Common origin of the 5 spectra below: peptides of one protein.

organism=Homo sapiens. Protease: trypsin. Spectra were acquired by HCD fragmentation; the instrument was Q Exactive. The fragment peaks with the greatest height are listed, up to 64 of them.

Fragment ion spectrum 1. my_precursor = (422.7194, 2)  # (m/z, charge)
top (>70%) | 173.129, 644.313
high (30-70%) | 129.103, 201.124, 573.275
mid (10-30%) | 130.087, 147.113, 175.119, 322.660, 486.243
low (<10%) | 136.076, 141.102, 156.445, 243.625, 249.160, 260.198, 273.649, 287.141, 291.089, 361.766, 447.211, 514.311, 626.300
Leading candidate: SLASSHSR
Estimated probability: 95%
Close rivals: none found
Annotated peaks: 175.119 y(1), 486.243 y(4), 243.625 y(4)(2+), 573.275 y(5), 287.141 y(5)(2+), 644.313 y(6), 322.660 y(6)(2+), 201.124 b(2), 626.300 y(6)-18, 173.129 a(2)

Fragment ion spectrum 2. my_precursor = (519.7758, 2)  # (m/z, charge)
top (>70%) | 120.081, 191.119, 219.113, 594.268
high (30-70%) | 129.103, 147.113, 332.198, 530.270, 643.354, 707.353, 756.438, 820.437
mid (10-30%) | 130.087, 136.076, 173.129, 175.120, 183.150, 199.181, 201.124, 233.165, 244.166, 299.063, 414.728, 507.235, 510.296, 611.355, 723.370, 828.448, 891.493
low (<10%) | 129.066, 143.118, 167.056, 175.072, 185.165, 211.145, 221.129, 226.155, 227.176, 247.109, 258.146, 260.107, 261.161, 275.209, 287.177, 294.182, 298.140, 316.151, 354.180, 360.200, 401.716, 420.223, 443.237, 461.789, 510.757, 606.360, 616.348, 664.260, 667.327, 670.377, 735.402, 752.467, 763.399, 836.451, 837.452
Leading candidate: AFLLSM(+15.99)ANR
Estimated probability: 99%
Close rivals: none found
Annotated peaks: 175.120 y(1), 360.200 y(3), 507.235 y(4), 594.268 y(5), 707.353 y(6), 354.180 y(6)(2+), 820.437 y(7), 219.113 b(2), 332.198 b(3), 443.237 y(4)-64, 530.270 y(5)-64, 643.354 y(6)-64, 756.438 y(7)-64, 401.716 y(7)-18(2+), 191.119 a(2), 173.129 internal LS-28, 199.181 internal LL-28, 201.124 internal LS, 227.176 internal LL, 233.165 internal FL-28, 261.161 internal FL, 120.081 immonium F

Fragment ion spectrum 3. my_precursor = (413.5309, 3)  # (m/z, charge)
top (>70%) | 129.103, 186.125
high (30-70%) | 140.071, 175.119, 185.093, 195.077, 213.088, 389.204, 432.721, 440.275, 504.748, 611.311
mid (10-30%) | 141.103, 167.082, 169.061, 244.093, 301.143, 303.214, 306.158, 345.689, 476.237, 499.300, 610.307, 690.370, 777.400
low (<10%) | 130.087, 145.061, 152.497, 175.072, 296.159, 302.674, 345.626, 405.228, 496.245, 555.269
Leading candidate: ETGSSSSYHKR
Estimated probability: 99%
Close rivals: none found
Annotated peaks: 175.119 y(1), 303.214 y(2), 440.275 y(3), 690.370 y(5), 345.689 y(5)(2+), 777.400 y(6), 389.204 y(6)(2+), 432.721 y(7)(2+), 476.237 y(8)(2+), 504.748 y(9)(2+), 555.269 y(10)(2+), 213.088 b(2)-18

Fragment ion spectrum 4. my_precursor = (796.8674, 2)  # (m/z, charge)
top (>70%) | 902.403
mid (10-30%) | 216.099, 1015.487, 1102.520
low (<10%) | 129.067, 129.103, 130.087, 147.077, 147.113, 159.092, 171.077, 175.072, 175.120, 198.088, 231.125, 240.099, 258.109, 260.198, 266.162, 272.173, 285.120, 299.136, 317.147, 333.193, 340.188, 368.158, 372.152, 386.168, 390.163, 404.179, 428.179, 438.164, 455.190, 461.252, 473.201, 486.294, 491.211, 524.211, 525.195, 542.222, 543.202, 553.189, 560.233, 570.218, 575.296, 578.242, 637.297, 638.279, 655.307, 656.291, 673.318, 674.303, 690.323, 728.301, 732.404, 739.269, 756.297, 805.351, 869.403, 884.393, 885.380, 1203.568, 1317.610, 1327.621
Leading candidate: SSTNTSLPDDNGAWK
Estimated probability: 99%
Close rivals: none found
Annotated peaks: 147.113 y(1), 333.193 y(2), 461.252 y(4), 575.296 y(5), 690.323 y(6), 805.351 y(7), 902.403 y(8), 1015.487 y(9), 1102.520 y(10), 1203.568 y(11), 1317.610 y(12), 175.072 b(2), 390.163 b(4), 491.211 b(5), 578.242 b(6), 129.103 y(1)-18, 130.087 y(1)-17, 884.393 y(8)-18, 258.109 b(3)-18, 372.152 b(4)-18, 473.201 b(5)-18, 560.233 b(6)-18, 673.318 b(7)-18, 674.303 b(7)-17, 147.077 a(2), 129.067 internal GA, 198.088 internal TN-18, 216.099 internal TN, 299.136 internal TNT-18, 317.147 internal TNT, 404.179 internal STNT, 570.218 internal PDDNGA, 159.092 immonium W

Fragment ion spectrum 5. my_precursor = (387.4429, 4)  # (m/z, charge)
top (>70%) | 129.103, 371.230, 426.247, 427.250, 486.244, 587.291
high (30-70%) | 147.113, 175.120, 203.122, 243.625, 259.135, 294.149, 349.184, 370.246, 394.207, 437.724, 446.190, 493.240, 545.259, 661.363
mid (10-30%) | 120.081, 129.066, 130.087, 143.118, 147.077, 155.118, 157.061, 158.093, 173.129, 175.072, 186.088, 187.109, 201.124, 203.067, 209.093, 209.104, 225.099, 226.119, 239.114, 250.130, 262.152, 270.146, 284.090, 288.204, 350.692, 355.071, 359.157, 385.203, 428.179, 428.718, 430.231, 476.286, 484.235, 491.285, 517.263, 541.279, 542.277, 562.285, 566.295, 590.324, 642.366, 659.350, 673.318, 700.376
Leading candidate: SDKDVQSSLTHSSR
Estimated probability: 99%
Close rivals: none found
Annotated peaks: 175.120 y(1), 262.152 y(2), 349.184 y(3), 486.244 y(4), 243.625 y(4)(2+), 587.291 y(5), 294.149 y(5)(2+), 700.376 y(6), 350.692 y(6)(2+), 394.207 y(7)(2+), 437.724 y(8)(2+), 203.067 b(2), 446.190 b(4), 545.259 b(5), 673.318 b(6), 158.093 y(1)-17, 385.203 y(7)-18(2+), 428.718 y(8)-18(2+), 493.240 y(9)-17(2+), 542.277 y(10)-18(2+), 428.179 b(4)-18, 175.072 a(2), 517.263 a(5), 173.129 internal SL-28, 201.124 internal SL, 225.099 internal HS, 239.114 internal TH, 359.157 internal DKD

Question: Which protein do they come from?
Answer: NK-tumor recognition protein (NKTR, P30414).

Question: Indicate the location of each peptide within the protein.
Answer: AFLLSMANR (106-114), SDKDVQSSLTHSSR (503-516), ETGSSSSYHKR (657-667), SLASSHSR (711-718), SSTNTSLPDDNGAWK (935-949).

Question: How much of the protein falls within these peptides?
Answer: A total of 57 of 1462 residues (4%).